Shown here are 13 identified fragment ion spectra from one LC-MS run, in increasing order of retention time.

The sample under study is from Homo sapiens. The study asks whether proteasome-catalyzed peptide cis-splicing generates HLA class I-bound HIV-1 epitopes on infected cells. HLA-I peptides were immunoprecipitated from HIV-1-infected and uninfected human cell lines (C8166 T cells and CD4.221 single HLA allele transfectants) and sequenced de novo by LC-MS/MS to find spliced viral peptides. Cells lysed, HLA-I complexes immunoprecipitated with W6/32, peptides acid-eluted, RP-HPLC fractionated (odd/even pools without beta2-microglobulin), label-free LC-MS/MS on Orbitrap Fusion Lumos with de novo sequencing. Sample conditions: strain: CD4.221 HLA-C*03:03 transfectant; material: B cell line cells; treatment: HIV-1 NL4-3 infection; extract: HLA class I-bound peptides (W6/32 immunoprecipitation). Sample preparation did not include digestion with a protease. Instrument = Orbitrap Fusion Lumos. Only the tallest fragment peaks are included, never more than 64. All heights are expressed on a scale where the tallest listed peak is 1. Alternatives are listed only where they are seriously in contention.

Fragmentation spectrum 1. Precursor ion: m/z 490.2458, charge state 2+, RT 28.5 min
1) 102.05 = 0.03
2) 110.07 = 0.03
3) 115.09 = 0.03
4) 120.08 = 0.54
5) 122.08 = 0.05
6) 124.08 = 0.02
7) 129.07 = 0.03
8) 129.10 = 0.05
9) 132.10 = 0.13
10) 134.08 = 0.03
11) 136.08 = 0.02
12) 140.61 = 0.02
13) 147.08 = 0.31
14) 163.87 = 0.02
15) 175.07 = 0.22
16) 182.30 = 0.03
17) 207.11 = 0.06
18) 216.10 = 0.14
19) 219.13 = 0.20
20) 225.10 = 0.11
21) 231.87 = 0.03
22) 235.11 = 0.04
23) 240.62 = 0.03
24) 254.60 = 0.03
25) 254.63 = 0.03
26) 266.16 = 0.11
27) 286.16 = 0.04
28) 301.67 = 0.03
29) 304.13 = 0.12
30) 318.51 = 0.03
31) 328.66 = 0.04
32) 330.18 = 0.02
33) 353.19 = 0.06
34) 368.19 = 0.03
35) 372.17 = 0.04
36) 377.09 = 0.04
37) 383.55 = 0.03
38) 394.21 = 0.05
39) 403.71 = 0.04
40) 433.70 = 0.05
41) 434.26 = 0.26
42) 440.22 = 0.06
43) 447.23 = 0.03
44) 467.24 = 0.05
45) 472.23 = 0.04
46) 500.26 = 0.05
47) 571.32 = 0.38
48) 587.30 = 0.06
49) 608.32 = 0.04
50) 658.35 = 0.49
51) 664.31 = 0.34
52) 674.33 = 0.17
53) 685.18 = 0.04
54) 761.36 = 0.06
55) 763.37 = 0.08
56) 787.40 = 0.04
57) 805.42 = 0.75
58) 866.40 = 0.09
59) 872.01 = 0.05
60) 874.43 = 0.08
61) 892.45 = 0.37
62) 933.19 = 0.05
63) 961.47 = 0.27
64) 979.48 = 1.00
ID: SSFSHKSSL (confidence 99%)
PTMs: none
Cleavages seen: 8 of 8
Species: Homo sapiens
Stretches of unproven order: none
Annotation:
110.07 immonium H
120.08 immonium F
132.10 y1
147.08 a2
175.07 b2
207.11 int(SF-CO)
219.13 y2
225.10 int(SH)
235.11 int(SF)
266.16 int(HK)
286.16 y5²⁺
304.13 b3-H2O
328.66 b6-H2O²⁺
353.19 int(SHK)
372.17 int(FSH)
394.21 y7-H2O²⁺
434.26 y4
440.22 int(SHKS)
500.26 int(FSHK)
571.32 y5
658.35 y6
674.33 b6
761.36 b7
787.40 y7-H2O
805.42 y7
892.45 y8
979.48 prec

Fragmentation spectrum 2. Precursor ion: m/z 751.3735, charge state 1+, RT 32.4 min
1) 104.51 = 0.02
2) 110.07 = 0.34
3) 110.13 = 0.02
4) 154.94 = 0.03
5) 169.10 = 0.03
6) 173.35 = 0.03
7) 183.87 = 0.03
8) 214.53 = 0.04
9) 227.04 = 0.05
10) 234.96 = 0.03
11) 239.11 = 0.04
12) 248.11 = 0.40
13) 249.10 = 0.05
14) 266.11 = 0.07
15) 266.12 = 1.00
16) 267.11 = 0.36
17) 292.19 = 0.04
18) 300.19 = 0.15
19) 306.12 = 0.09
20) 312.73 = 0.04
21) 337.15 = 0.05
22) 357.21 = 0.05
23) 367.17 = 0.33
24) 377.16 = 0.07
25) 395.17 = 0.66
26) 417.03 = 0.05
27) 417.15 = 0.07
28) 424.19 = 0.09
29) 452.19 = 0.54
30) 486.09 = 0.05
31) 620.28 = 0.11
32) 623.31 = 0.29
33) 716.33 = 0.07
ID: GAHEGPAL (confidence 99%)
PTMs: none
Cleavages seen: 5 of 7
Species: Homo sapiens
Stretches of unproven order: G1-A2, P6-A7
Annotation:
110.07 immonium H
169.10 int(PA)
239.11 int(HE-CO)
249.10 int(HE-H2O)
266.12 b3
267.11 int(HE)
300.19 y3
357.21 y4
367.17 a4
377.16 b4-H2O
395.17 b4
424.19 a5
452.19 b5
620.28 b7
623.31 y6

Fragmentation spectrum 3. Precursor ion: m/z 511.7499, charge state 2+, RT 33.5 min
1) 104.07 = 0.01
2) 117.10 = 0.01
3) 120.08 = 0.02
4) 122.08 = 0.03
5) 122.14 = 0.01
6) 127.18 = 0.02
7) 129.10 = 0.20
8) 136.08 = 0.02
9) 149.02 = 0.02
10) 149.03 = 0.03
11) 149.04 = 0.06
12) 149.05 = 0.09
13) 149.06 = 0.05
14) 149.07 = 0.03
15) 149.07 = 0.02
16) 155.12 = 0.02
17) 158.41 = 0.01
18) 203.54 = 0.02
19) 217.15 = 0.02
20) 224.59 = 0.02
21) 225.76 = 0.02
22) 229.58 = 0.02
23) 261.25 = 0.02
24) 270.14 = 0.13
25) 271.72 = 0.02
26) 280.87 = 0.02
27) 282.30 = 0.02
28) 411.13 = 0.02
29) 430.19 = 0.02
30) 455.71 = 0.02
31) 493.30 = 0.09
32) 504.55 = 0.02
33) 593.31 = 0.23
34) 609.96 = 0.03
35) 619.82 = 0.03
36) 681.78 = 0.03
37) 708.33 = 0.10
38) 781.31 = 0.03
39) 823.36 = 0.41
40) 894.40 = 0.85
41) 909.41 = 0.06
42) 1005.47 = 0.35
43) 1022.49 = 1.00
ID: KADDSRMSL (confidence 99%)
PTMs: none
Cleavages seen: 4 of 8
Species: Homo sapiens
Stretches of unproven order: S5-L9
Annotation:
430.19 b4
593.31 y5
708.33 y6
823.36 y7
894.40 y8
1022.49 prec

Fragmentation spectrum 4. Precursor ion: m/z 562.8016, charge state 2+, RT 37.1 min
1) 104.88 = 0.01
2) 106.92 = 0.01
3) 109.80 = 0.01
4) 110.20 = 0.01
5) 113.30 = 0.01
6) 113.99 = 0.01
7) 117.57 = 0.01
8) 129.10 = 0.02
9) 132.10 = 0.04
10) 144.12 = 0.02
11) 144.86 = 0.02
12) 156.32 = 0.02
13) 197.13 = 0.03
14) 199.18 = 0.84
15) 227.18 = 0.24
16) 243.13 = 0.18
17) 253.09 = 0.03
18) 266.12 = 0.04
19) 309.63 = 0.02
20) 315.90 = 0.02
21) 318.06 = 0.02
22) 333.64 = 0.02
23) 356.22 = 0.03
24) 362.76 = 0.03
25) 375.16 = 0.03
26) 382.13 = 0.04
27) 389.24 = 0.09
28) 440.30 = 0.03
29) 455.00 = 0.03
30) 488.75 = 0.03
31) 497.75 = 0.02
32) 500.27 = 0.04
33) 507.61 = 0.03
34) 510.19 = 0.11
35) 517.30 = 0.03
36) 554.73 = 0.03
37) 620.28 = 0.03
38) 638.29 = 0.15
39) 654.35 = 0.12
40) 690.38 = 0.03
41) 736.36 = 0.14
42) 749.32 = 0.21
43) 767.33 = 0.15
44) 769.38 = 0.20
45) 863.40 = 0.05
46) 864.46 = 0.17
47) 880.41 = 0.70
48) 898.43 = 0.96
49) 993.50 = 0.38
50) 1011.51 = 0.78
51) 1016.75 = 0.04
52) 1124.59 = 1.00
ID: LIEDHQKEL (confidence 99%)
PTMs: none
Cleavages seen: 8 of 8
Species: Homo sapiens
Stretches of unproven order: none
Annotation:
132.10 y1
199.18 a2
227.18 b2
243.13 y2-H2O
253.09 int(DH)
266.12 int(HQ)
356.22 b3
382.13 int(EDH)
389.24 y3
500.27 y4-NH3
510.19 int(EDHQ)
517.30 y4
654.35 y5
736.36 b6
769.38 y6
864.46 b7
880.41 y7-H2O
898.43 y7
993.50 b8
1011.51 y8
1124.59 prec

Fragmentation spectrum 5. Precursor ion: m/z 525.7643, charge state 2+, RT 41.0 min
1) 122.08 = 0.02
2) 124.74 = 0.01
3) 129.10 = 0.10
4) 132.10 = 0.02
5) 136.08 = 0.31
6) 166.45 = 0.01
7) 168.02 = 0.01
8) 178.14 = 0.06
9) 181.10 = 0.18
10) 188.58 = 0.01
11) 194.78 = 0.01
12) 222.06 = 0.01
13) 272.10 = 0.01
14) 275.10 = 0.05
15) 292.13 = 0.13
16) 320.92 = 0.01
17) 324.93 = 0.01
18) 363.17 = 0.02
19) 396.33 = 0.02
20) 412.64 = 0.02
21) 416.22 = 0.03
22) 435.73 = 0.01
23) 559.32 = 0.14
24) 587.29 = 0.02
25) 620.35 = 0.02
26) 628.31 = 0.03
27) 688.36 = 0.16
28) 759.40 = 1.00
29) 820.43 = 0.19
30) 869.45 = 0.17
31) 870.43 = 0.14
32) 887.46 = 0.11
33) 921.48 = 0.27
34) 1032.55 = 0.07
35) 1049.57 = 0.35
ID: YQAEAREAL (confidence 95%)
PTMs: none
Cleavages seen: 5 of 8
Stretches of unproven order: A5-A8
Annotation:
132.10 y1
136.08 immonium Y
275.10 b2-NH3
292.13 b2
363.17 b3
559.32 y5
688.36 y6
759.40 y7
869.45 y8-H2O
870.43 y8-NH3
887.46 y8

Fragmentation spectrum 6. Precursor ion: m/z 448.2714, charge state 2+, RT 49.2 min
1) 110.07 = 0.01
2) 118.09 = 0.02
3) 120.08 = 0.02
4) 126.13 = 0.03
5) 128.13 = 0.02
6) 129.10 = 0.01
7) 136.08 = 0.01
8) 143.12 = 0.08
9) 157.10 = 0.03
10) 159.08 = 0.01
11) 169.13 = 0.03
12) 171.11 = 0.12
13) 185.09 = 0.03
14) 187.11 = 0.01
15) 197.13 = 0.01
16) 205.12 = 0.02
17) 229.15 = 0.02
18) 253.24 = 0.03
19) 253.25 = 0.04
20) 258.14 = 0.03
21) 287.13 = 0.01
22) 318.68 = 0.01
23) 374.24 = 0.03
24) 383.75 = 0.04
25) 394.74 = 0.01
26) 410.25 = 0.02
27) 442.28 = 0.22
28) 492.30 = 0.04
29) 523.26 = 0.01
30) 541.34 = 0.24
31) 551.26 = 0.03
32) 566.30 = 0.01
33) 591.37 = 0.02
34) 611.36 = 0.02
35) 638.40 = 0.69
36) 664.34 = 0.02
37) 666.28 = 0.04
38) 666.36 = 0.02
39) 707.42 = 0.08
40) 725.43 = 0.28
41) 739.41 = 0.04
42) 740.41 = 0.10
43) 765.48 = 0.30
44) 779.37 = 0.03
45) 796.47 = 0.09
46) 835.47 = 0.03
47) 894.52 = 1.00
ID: VASPVGRPL (confidence 99%)
PTMs: none
Cleavages seen: 6 of 8
Species: Homo sapiens
Stretches of unproven order: G6-R7, P8-L9
Annotation:
129.10 int(VG-CO)
143.12 a2
157.10 int(VG)
159.08 int(AS)
169.13 int(PV-CO)
171.11 b2
185.09 int(SP)
197.13 int(PV)
229.15 y2
258.14 b3
410.25 int(PVGR)
442.28 y4
541.34 y5
638.40 y6
707.42 y7-H2O
725.43 y7
796.47 y8

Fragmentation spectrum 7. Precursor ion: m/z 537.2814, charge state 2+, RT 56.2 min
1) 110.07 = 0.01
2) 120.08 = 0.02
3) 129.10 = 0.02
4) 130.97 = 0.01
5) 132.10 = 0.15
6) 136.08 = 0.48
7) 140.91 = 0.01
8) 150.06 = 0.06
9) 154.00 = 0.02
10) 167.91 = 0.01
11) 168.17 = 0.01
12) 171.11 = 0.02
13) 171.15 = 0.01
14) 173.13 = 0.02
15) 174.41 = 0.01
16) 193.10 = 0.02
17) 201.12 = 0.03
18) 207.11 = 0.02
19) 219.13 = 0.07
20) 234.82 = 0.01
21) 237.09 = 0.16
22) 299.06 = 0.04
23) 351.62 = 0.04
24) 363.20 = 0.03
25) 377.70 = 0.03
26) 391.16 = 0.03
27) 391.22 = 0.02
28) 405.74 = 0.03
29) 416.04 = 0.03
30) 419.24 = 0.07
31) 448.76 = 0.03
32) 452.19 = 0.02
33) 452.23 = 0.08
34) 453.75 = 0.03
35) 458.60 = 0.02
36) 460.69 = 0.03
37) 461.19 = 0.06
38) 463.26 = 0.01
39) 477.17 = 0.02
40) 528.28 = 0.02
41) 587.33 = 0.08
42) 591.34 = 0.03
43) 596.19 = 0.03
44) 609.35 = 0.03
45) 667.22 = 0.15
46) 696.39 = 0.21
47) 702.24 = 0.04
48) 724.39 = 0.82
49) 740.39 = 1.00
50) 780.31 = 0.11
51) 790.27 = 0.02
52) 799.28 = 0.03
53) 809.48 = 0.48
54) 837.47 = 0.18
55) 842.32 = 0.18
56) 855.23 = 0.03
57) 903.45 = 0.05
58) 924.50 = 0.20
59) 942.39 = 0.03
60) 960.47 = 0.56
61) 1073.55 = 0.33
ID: LGYPRHISM (confidence 99%)
PTMs: none
Cleavages seen: 7 of 8
Species: Homo sapiens
Stretches of unproven order: P4-R5
Annotation:
110.07 immonium H
136.08 immonium Y
150.06 y1
171.11 b2
173.13 int(IS-CO)
201.12 int(IS)
237.09 y2
391.22 int(PRH)
419.24 b7²⁺
452.23 y7²⁺
453.75 b8-H2O²⁺
528.28 prec-H2O²⁺
587.33 b5
591.34 int(PRHIS)
696.39 a6
724.39 b6
740.39 y6
809.48 a7
837.47 b7
903.45 y7
924.50 b8
960.47 y8
1073.55 prec

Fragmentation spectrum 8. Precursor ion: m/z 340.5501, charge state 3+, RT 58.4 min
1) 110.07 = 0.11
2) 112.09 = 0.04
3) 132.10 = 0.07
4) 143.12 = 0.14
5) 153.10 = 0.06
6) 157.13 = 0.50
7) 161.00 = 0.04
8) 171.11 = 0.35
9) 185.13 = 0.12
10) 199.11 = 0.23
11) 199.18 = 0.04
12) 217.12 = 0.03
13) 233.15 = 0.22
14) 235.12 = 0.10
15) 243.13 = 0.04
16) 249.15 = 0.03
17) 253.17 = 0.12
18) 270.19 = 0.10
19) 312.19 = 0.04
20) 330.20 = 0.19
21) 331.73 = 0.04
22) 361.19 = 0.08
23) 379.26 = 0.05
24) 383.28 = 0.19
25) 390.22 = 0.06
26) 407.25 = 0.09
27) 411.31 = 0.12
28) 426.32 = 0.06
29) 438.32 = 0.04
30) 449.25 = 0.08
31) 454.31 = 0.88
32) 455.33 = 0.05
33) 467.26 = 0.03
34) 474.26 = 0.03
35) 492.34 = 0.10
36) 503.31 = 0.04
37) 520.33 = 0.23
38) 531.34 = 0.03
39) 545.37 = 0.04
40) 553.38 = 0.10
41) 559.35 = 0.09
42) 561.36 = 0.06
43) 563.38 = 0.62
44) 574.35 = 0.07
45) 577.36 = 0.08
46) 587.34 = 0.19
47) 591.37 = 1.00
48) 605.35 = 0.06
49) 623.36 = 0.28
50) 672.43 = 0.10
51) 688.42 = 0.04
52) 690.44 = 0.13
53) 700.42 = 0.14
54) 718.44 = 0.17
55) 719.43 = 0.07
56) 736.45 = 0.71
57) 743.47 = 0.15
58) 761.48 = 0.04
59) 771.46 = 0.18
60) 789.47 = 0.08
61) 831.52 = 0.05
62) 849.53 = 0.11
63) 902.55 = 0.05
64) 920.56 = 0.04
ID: VAILRHPTL (confidence 99%)
PTMs: none
Cleavages seen: 8 of 8
Species: Homo sapiens
Stretches of unproven order: none
Annotation:
110.07 immonium H
112.09 immonium R-NH3
132.10 y1
143.12 a2
153.10 b2-H2O
171.11 b2
233.15 y2
312.19 y3-H2O
330.20 y3
383.28 int(ILR)
407.25 int(LRH)
449.25 y4-H2O
454.31 int(AILR)
467.26 y4
520.33 int(ILRH)
553.38 b5
605.35 y5-H2O
623.36 y5
672.43 b6-H2O
690.44 b6
718.44 y6-H2O
736.45 y6
831.52 y7-H2O
849.53 y7
902.55 y8-H2O
920.56 y8

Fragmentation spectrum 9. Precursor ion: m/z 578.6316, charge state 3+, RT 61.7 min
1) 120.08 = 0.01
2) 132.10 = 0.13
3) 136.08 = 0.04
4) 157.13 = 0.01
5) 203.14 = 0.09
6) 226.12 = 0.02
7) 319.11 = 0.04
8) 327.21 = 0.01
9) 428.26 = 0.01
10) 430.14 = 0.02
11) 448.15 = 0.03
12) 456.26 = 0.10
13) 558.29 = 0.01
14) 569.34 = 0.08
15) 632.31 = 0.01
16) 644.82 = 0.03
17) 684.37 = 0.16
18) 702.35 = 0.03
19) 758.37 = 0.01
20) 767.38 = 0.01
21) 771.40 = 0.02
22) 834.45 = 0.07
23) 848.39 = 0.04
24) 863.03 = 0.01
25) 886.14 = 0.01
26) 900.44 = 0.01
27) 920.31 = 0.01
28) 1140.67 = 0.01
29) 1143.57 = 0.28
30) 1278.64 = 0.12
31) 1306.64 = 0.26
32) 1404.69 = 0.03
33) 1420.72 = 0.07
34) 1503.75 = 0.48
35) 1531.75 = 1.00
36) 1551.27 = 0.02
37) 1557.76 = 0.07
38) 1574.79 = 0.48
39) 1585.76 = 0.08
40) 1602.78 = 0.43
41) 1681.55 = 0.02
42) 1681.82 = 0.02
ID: RAVELDSESRYPQAL (confidence 99%)
PTMs: none
Cleavages seen: 11 of 14
Species: Homo sapiens
Stretches of unproven order: R1-V3, S9-R10
Annotation:
132.10 y1
136.08 immonium Y
203.14 y2
226.12 int(PQ)
327.21 b3
428.26 a4
456.26 b4
569.34 b5
644.82 b11-H2O²⁺
684.37 b6
702.35 b12²⁺
771.40 b7
834.45 y7
900.44 b8
1143.57 b10
1278.64 a11
1306.64 b11
1503.75 a13
1531.75 b13
1574.79 a14
1585.76 b14-NH3
1602.78 b14

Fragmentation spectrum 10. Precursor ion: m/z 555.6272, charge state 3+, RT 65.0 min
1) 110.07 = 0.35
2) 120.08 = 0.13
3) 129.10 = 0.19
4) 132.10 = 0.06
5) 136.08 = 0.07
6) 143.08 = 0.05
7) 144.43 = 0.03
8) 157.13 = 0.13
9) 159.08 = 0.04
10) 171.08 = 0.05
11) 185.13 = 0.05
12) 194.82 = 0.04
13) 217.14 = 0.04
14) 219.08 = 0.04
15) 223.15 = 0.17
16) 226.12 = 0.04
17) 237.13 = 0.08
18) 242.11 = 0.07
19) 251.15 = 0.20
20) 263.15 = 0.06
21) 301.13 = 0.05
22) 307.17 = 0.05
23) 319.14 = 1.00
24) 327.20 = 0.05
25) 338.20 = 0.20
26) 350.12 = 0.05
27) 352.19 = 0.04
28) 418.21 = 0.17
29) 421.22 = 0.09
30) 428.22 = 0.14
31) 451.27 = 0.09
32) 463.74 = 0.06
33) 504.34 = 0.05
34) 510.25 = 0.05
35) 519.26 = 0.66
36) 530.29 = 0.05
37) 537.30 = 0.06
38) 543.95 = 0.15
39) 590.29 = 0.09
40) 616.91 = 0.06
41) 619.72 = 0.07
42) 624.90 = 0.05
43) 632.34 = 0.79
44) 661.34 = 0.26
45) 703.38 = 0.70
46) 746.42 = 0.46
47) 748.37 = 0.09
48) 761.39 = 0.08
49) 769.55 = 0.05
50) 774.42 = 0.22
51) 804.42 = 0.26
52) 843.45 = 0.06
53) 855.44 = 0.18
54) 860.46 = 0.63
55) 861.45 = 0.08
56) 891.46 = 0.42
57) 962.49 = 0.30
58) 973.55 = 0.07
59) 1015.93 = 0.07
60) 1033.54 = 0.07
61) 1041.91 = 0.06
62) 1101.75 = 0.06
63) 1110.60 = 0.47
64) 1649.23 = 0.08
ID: DKKSMIASTAITVHY (confidence 99%)
PTMs: none
Cleavages seen: 9 of 14
Species: Homo sapiens
Stretches of unproven order: D1-M5, H14-Y15
Annotation:
110.07 immonium H
136.08 immonium Y
157.13 int(IA-CO)
159.08 int(AS)
185.13 int(IA)
219.08 int(SM)
226.12 b2-H2O
237.13 int(VH)
301.13 y2-H2O
319.14 y2
352.19 b6²⁺
418.21 y3
451.27 int(ITVH)
519.26 y4
590.29 b5
632.34 y5
703.38 b6
746.42 a7
774.42 b7
804.42 y7
843.45 b8-H2O
861.45 b8
891.46 y8
962.49 b9
1033.54 b10

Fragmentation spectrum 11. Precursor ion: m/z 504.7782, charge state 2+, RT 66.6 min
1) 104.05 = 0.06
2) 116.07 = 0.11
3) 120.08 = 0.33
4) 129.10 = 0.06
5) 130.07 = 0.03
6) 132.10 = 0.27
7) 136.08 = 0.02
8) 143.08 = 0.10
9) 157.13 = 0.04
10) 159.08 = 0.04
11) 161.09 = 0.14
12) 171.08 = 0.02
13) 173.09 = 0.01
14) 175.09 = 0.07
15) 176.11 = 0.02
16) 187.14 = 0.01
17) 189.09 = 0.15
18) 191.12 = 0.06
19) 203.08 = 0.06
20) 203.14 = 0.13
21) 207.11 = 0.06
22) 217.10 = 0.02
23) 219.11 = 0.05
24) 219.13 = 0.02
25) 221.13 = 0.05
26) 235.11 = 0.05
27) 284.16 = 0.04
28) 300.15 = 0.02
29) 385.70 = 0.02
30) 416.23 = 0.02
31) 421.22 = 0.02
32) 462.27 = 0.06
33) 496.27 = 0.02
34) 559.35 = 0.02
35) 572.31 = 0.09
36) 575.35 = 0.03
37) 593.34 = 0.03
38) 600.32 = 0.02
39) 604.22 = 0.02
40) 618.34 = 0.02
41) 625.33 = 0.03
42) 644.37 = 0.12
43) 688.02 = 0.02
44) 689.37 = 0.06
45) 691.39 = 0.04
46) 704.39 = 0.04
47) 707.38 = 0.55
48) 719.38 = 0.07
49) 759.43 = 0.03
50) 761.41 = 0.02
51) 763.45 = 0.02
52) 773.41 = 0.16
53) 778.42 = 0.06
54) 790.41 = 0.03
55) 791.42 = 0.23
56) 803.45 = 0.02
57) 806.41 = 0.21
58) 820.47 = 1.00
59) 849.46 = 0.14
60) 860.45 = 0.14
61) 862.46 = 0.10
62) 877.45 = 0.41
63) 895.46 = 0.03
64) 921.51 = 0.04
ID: STLNRFSAL (confidence 99%)
PTMs: none
Cleavages seen: 8 of 8
Species: Homo sapiens
Stretches of unproven order: none
Annotation:
120.08 immonium F
132.10 y1
159.08 int(SA)
161.09 a2
171.08 b2-H2O
189.09 b2
203.14 y2
207.11 int(FS-CO)
217.10 int(FS-H2O)
235.11 int(FS)
284.16 b3-H2O
496.27 prec-NH3²⁺
572.31 b5
593.34 y5
689.37 y6-H2O
691.39 a6
707.38 y6
719.38 b6
778.42 a7
806.41 b7
820.47 y7
849.46 a8
877.45 b8
921.51 y8

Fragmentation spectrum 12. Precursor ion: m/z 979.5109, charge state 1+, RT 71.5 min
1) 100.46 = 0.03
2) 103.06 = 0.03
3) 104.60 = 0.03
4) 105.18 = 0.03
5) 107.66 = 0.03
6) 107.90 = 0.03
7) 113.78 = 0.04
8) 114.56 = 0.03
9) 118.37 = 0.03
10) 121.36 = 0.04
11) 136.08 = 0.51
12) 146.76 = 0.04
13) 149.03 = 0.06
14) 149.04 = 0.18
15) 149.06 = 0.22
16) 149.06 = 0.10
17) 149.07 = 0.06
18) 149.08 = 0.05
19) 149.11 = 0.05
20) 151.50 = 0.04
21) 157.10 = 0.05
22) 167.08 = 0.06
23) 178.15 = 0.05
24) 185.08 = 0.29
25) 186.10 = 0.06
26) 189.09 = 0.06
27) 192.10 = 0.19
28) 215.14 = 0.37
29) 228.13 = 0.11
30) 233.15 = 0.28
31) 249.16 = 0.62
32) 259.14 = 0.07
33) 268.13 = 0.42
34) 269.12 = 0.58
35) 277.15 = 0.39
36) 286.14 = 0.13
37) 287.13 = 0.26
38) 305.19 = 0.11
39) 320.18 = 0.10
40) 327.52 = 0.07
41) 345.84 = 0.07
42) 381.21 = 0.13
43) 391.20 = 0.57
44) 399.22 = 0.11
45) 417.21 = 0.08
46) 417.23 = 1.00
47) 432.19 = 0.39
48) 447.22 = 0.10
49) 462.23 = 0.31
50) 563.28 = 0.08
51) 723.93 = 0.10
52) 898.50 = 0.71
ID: YINATPSTL (confidence 99%)
PTMs: none
Cleavages seen: 6 of 8
Species: Homo sapiens
Stretches of unproven order: Y1-I2, T8-L9
Annotation:
136.08 immonium Y
189.09 int(ST)
215.14 y2-H2O
228.13 int(IN)
233.15 y2
249.16 a2
268.13 int(TPS-H2O)
269.12 int(NAT-H2O)
277.15 b2
286.14 int(TPS)
287.13 int(NAT)
320.18 y3
391.20 b3
399.22 y4-H2O
417.23 y4
462.23 b4
563.28 b5

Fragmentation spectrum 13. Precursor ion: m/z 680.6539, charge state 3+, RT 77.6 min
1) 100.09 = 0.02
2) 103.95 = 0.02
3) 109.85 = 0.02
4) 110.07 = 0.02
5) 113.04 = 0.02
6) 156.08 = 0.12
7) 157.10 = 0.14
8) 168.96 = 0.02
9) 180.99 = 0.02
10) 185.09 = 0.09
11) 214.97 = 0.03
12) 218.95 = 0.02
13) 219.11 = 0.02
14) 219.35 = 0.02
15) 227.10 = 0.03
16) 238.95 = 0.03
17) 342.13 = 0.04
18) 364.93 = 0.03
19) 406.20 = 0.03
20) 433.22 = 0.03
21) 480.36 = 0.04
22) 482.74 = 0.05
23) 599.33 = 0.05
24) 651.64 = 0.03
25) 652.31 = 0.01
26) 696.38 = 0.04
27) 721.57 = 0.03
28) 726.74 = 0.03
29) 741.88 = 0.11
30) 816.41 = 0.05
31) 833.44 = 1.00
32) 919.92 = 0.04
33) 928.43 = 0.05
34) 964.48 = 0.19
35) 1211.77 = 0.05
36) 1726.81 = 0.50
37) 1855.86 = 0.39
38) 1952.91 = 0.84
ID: SPEDEYELLMPHRISSH (confidence 99%)
PTMs: none
Cleavages seen: 8 of 16
Species: Homo sapiens
Stretches of unproven order: D4-E5, Y6-L9, P11-H12, R13-S16
Annotation:
110.07 immonium H
156.08 y1
157.10 a2
185.09 b2
227.10 int(PE)
342.13 int(PED)
406.20 int(YEL)
482.74 y8²⁺
599.33 y5
651.64 y16³⁺
741.88 y12²⁺
816.41 y7-NH3
833.44 y7
919.92 y15-NH3²⁺
928.43 y15²⁺
964.48 y8
1726.81 y14
1855.86 y15
1952.91 y16